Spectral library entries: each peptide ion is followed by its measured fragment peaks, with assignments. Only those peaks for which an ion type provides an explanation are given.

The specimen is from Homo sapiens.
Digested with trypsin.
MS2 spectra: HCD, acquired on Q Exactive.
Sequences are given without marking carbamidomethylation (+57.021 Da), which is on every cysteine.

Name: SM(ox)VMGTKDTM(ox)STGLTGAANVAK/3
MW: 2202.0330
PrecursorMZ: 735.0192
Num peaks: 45
129.102 299 y_1-18
130.086 50 y_1-17
143.081 171 int AA
147.113 100 y_1
159.076 50 int GT
171.076 160 b_2-64
186.087 32 int AN
201.123 63 y_2-17
218.150 183 y_2
235.075 999 b_2
270.145 74 b_3-64
272.160 32 int TGL
285.155 36 int ANV
306.147 34 a_3
314.147 32 int GAAN
317.219 78 y_3
334.143 561 b_3
389.185 51 int VMGT
431.261 124 y_4
465.183 64 b_4
502.298 136 y_5
573.335 115 y_6
630.356 617 y_7
671.276 53 b_13-18(2+)
731.403 720 y_8
790.900 60 y_16(2+)
837.938 49 y_18-64(2+)
844.488 149 y_9
860.929 38 y_18-18(2+)
869.934 141 y_18(2+)
901.509 465 y_10
926.454 40 y_19-18(2+)
926.953 53 y_19-18(2+) isotope
935.455 192 y_19(2+)
949.407 34 b_9-18
952.989 60 y_20-64(2+)
975.985 51 y_20-18(2+)
984.989 141 y_20(2+)
1002.558 120 y_11
1050.458 44 b_10-64
1089.589 168 y_12
1114.456 38 b_10
1359.553 34 b_13
1388.697 39 y_15-64
1452.694 36 y_15
P(correct): 0.99